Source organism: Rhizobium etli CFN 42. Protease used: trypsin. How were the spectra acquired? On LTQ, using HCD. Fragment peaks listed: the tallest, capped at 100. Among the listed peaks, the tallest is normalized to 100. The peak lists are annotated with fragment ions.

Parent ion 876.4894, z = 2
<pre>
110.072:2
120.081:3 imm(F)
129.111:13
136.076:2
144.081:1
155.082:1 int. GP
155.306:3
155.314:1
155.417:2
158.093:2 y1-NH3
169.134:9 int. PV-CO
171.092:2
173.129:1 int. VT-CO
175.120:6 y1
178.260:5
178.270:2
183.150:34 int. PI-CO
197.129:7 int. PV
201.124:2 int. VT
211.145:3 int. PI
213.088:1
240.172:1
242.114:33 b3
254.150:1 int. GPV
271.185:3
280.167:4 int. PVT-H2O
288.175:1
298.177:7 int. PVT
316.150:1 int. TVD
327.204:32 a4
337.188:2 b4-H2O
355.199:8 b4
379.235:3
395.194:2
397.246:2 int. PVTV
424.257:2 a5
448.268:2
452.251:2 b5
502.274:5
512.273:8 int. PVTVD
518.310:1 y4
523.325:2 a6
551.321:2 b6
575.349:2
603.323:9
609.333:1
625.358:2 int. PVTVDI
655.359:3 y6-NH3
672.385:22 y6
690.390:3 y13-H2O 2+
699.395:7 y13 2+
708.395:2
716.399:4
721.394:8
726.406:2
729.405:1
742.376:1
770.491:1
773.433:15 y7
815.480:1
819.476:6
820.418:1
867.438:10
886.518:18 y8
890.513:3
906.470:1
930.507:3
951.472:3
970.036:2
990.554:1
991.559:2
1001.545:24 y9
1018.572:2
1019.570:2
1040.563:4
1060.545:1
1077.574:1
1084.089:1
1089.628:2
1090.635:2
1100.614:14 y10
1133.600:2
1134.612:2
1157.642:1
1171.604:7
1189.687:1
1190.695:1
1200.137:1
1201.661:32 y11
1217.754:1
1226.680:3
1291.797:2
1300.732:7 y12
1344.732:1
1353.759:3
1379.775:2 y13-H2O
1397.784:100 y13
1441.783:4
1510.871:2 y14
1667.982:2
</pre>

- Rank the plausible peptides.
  {"SGPIPVTVDITPGPVFR": "confident, 99%"}

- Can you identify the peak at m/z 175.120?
  Assignment for m/z 175.120: y1, i.e. the last residue (R), charge 1+.

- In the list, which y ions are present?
  y1, y4, y6, y7, y8, y9, y10, y11, y12, y13 and y14.

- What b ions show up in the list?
  b3, b4, b5 and b6.

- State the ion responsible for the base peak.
  m/z: 1397.784 | Ion: y13 | Description: the last 13 residues (PVTVDITPGPVFR), charge 1+